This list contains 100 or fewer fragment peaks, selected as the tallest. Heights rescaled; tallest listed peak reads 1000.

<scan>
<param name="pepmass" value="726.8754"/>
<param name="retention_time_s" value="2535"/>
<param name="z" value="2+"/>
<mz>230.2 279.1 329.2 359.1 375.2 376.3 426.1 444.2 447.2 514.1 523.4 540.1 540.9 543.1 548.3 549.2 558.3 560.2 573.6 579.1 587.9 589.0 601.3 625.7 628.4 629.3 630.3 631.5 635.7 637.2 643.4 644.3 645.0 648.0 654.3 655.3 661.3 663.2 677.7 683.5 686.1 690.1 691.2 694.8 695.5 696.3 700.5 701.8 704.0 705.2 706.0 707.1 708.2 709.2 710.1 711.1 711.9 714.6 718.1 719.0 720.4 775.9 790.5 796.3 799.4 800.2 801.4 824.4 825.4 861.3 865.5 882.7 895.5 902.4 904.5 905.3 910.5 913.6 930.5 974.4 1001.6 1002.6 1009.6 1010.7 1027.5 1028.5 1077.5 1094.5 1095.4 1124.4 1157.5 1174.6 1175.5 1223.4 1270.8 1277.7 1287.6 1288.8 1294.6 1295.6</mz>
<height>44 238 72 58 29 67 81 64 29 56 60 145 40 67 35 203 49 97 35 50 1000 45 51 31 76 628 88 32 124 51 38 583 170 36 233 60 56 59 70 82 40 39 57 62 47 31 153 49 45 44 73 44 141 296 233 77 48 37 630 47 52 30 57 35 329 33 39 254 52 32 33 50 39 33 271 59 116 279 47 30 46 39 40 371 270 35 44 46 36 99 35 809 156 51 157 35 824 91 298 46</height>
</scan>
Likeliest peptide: [TMT6plex]-VDGGAVANNFLM[Oxidation], 99%
Elemental formula: C60[13C]4H102N15[15N]O20S
Calculated mass: 1451.7282 Da
Precursor mass error: +5.6 ppm
Intensity explained: 46%
Bond coverage: 9 of 11
Protein match: Glycerol kinase (glpK, P0A6F4)
Position in protein: 409-420
Species: Escherichia coli
Observed mass: 1451.736 Da
Specificity: one end was not made by the enzyme
Order not fixed by the main ion series: V6-A7
Peak labels: {"y2": 279.1, "b1": 329.2, "y3": 426.1, "b2": 444.2, "y4": 540.1, "b4": 558.3, "a5": 601.3, "b5": 629.3, "b5 M+1": 630.3, "y5-NH3": 637.2, "y5": 654.3, "y5 M+1": 655.3, "y6-NH3": 708.2, "precursor-H2O++": 718.1, "b7": 799.4, "b7 M+1": 800.2, "y7": 824.4, "y7 M+1": 825.4, "b8": 913.6, "b9": 1027.5, "b9 M+1": 1028.5, "y11": 1124.4, "b10-NH3": 1157.5, "b10": 1174.6, "b10 M+1": 1175.5, "b11": 1287.6, "b11 M+1": 1288.8}

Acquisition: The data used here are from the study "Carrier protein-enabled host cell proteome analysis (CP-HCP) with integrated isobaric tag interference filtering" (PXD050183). Sample source (organism): Escherichia coli. The sample: strain: DH5-alpha; material: cell lysate digest; medium: LB broth. The protease used was trypsin. The instrument in this experiment was Orbitrap Fusion; ions were fragmented by CID. The fragment scans are low resolution (about ±0.5 m/z).